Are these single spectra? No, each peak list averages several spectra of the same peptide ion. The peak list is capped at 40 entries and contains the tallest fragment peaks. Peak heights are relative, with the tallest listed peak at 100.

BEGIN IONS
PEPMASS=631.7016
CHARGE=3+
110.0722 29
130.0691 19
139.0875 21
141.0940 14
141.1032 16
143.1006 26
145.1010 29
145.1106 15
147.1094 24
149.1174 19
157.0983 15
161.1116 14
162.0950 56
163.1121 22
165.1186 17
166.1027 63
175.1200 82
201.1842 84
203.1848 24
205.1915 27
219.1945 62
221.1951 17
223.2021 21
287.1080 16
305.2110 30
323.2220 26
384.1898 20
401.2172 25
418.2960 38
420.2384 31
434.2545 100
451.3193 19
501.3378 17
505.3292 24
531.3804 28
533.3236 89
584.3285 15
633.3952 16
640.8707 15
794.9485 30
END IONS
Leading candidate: [iTRAQ8plex]-DEK[iTRAQ8plex]GELLVPER (confidence 0.90)
Mods: an iTRAQ 8-plex tag on the N-terminus and an iTRAQ 8-plex tag on K3 | Molecular formula: C69[13C]14H141N21[15N]2O26 | Explained intensity: 17% | Bonds covered: 5 of 10 | Source protein: Type II NADH:quinone oxidoreductase (ndh, P00393) | Position in protein: 101-111 | Protein's organism: Escherichia coli | Residues the ladder does not order: E2-E5, L7-V8, P9-E10
Matched peaks:
175.1200	y1
305.2110	cleaved tag
384.1898	y3-NH3
401.2172	y3
420.2384	b1
584.3285	b5++
640.8707	b6++

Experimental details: The sample was prepared from Escherichia coli. The peptide ions were fragmented by HCD.